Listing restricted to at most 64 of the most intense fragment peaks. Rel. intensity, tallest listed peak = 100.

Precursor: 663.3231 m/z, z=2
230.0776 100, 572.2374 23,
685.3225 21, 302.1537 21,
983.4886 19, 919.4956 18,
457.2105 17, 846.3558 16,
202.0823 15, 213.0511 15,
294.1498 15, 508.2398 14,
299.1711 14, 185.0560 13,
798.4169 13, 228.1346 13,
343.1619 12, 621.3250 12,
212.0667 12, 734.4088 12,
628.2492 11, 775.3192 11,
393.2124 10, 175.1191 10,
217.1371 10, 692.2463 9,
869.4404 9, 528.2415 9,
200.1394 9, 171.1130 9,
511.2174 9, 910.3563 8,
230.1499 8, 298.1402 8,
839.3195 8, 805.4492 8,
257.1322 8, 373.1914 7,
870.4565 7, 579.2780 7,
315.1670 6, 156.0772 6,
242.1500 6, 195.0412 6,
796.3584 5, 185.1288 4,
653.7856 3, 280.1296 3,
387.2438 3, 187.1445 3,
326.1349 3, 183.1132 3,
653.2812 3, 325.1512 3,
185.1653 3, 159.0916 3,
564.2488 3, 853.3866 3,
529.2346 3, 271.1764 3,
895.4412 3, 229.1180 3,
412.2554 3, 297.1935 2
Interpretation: unknown
Observed mass: 1324.632 Da

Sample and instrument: Digestion was done with trypsin. These spectra were measured on Q Exactive.